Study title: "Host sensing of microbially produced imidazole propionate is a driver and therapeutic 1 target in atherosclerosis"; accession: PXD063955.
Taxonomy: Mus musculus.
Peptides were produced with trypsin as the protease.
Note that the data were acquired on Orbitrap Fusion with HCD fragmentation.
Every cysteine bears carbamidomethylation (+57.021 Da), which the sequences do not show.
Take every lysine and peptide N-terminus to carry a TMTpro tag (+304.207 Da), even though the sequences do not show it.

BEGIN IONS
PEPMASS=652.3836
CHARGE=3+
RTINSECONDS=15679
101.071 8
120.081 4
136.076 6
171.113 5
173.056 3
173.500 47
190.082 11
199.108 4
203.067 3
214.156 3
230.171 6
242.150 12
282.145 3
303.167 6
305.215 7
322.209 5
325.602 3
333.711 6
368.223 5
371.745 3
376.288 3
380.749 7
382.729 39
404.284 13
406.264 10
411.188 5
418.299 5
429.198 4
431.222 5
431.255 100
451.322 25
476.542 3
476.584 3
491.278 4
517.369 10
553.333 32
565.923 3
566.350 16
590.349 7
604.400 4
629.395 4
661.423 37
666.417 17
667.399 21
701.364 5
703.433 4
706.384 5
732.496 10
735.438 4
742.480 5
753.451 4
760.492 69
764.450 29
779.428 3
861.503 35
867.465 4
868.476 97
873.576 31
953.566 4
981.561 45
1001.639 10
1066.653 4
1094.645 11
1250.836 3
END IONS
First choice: TFISDLLPPTDK
Reliability: 99%
Modified residues: only the fixed ones
Elemental formula: C78[13C]14H149N15[15N]4O26
Monoisotopic mass: 1954.1272 Da
Precursor error: +0.9 ppm
Intensity explained: 57%
Bonds covered: 11 of 11
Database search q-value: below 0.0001
Protein match: HEAT repeat-containing protein 3 (Heatr3, Q8BQM4)
Protein's organism: Mus musculus
Neutral mass: 1954.129 Da
Stretches of unproven order: none
Annotation:
431.255: y5(2+)
868.476: b5
981.561: b6
382.729: y4(2+)
861.503: y5
553.333: b2
764.450: y4
451.322: y1
667.399: y3
666.417: b3
566.350: y2
1094.645: b7
406.264: b1
305.215: whole tag
171.113: internal PT-CO
411.188: internal PPTD
199.108: internal PT
753.451: b4
735.438: b4-H2O
953.566: a6
1066.653: a7
120.081: imm(F)
203.067: internal SD